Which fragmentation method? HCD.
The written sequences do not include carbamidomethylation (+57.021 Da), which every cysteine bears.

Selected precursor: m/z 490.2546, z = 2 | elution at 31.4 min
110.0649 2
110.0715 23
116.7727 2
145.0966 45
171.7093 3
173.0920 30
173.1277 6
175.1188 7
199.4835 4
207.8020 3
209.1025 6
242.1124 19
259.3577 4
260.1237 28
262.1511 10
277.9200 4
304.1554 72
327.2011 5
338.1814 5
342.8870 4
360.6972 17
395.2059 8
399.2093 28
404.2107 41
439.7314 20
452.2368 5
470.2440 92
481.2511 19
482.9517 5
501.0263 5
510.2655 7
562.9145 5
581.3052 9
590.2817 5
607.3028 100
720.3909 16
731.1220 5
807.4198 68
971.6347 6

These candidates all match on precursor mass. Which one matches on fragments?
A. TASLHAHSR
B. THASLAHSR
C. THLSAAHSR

Which one? A, TASLHAHSR. Matched b and y ions: 15 for A, 7 for B and 7 for C.

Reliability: firm
Annotation: [(175.1188, "y1"), (262.1511, "y2"), (399.2093, "y3"), (470.2440, "y4"), (607.3028, "y5"), (304.1554, "y5++"), (720.3909, "y6"), (360.6972, "y6++"), (807.4198, "y7"), (404.2107, "y7++"), (439.7314, "y8++"), (173.0920, "b2"), (260.1237, "b3"), (510.2655, "b5"), (581.3052, "b6"), (452.2368, "y4-H2O"), (590.2817, "y5-NH3"), (395.2059, "y7-H2O++"), (242.1124, "b3-H2O"), (145.0966, "a2"), (481.2511, "parent-H2O++"), (209.1025, "int(HA)"), (338.1814, "int(SLH)"), (110.0715, "imm. H")]